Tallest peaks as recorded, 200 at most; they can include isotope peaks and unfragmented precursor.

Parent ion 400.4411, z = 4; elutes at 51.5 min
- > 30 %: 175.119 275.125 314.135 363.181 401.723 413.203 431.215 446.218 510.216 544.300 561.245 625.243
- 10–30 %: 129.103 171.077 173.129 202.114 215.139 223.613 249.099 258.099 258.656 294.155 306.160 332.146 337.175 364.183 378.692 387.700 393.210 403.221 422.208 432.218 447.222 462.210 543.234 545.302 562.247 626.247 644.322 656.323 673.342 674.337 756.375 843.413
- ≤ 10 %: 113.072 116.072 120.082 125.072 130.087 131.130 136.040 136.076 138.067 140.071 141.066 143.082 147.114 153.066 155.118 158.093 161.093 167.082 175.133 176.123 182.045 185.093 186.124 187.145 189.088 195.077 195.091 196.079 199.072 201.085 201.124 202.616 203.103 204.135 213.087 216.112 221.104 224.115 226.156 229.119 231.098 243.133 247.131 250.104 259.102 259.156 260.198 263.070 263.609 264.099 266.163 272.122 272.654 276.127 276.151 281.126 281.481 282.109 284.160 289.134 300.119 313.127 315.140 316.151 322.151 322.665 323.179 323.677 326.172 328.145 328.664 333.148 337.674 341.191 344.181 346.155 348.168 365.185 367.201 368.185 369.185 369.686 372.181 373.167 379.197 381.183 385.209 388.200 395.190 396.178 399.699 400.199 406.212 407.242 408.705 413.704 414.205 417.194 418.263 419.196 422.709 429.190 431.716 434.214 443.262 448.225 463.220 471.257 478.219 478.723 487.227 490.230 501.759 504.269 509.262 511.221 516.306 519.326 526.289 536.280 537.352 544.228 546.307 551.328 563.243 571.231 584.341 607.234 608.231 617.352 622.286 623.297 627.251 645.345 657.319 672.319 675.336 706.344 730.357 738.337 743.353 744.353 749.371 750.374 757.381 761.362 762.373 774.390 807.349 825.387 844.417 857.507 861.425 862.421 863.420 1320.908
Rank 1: HHGVIETSLDM[Oxidation]GMR
Confidence: almost certain, 99%
Modifications: oxidation on M11
Calculated monoisotopic mass: 1597.7341 Da
Intensity explained: 64%
Backbone bonds with an ion: 12 of 13
Source protein: Small ribosomal subunit protein bS6 (rpsF, P56013)
Location: 33-46
Organism: Helicobacter pylori
Neutral mass: 1597.735 Da
Residues whose order the peaks leave open: none
Peak identities: b2++ = 138.067, y1-NH3+ = 158.093, internal-TS-CO = 161.093, internal-TS-H2O = 171.077, internal-SL-CO = 173.129, y1+ = 175.119, y1+ iso1 = 176.123, internal-TS = 189.088, internal-SL = 201.124, internal-ET-CO = 203.103, internal-ET-H2O = 213.087, internal-IE-CO = 215.139, b4++ = 216.112, internal-LD = 229.119, internal-ET = 231.098, internal-IE = 243.133, a2+ = 247.131, internal-DM[Oxidation] = 263.070, b5++ = 272.654, b2+ = 275.125, b2+ iso1 = 276.127, y5-CH4SO++ = 281.126, y2-NH3+ = 289.134, internal-HGV = 294.155, y2+ = 306.160, y5++ = 313.127, b3-H2O+ = 314.135, b3-H2O+ iso1 = 315.140, internal-SLD = 316.151, internal-IET-H2O = 326.172, b3+ = 332.146, b3+ iso1 = 333.148, b6++ = 337.175, b6++ iso1 = 337.674, internal-IET = 344.181, y3-NH3+ = 346.155, y3+ = 363.181, y3+ iso1 = 364.183, y3+ iso2 = 365.185, b7-H2O++ = 378.692, b7-H2O++ iso1 = 379.197, b7++ = 387.700, b7++ iso1 = 388.200, a4+ = 403.221, internal-HGVI = 407.242, b4-H2O+ = 413.203, b4-H2O+ iso1 = 414.205, b8-H2O++ = 422.208, b8-H2O++ iso1 = 422.709, b4+ = 431.215, b4+ iso1 = 432.218, y4-CH4SO+ = 446.218, y4-CH4SO+ iso1 = 447.222, y4-CH4SO+ iso2 = 448.225, y4+ = 510.216, y4+ iso1 = 511.221, a5+ = 516.306, b5-H2O+ = 526.289, b5+ = 544.300, b5+ iso1 = 545.302, b5+ iso2 = 546.307, y5-CH4SO+ = 561.245, y5-CH4SO+ iso1 = 562.247, y5-H2O+ = 607.234, y5+ = 625.243, y5+ iso1 = 626.247, y5+ iso2 = 627.251, a6+ = 645.345, b6+ = 673.342, b7-H2O+ = 756.375, b7-H2O+ iso1 = 757.381, y7-CH4SO+ = 761.362, b7+ = 774.390, y7-H2O+ = 807.349, b8-H2O+ = 843.413, b8-H2O+ iso1 = 844.417, b8+ = 861.425, b8+ iso1 = 862.421, b8+ iso2 = 863.420

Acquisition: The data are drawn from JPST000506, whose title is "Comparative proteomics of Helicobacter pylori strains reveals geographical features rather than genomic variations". The proteins underwent trypsin digestion.